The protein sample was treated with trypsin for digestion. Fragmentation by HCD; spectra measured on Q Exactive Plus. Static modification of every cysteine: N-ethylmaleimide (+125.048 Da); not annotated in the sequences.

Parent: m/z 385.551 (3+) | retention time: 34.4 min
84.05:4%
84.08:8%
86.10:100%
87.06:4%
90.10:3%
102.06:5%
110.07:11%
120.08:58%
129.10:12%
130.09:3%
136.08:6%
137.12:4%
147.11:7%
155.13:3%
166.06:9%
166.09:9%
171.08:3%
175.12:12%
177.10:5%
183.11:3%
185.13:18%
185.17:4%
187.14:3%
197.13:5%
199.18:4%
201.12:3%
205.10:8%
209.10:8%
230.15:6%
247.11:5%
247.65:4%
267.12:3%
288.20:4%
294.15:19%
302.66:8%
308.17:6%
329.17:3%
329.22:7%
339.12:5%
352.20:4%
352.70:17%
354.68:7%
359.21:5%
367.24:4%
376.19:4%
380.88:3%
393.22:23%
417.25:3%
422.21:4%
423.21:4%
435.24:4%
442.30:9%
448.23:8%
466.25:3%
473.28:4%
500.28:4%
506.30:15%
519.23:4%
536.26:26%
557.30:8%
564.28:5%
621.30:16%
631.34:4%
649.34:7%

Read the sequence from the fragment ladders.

The precursor sits at m/z 385.551 with charge 3+, so the neutral mass is 1153.631 Da.

y series, reading in from the C-terminus, initial value water plus a proton (19.018):
y1 147.11: +128.09 = K
y2 294.15: +147.04 = M(+15.99)
y3 393.22: +99.07 = V
y4 506.30: +113.08 = L/I
Delta mass, final y ion to intact peptide (MH+): 648.34 = a gap, left open

The b ions, taken from the N-terminus, build up from a proton (1.007):
b2 209.10: +208.09 = possibly A + H
b3 308.17: +99.07 = V
b4 422.21: +114.04 = N
b5 536.26: +114.05 = N
b6 649.34: +113.08 = L/I

What the steps support is (208.09 Da)VNNLLVM[Oxidation]K; they leave the rest open. Each L may be isoleucine.

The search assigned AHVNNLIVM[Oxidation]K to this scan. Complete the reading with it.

Gap 208.09 -> AH (208.096)
The whole peptide comes to 1153.628 Da, against 1153.631 measured.

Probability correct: 99%
Fragment annotation: 84.08 (immonium K-NH3), 86.10 (immonium L/I), 87.06 (immonium N), 110.07 (immonium H), 129.10 (y1-H2O), 130.09 (y1-NH3), 147.11 (y1), 209.10 (b2), 230.15 (y2-CH4SO), 247.11 (int(VM[Oxidation])), 294.15 (y2), 308.17 (b3), 329.22 (y3-CH4SO), 376.19 (y3-NH3), 393.22 (y3), 422.21 (b4), 442.30 (y4-CH4SO), 473.28 (int(LIVM[Oxidation])), 506.30 (y4), 519.23 (b5-NH3), 536.26 (b5), 649.34 (b6)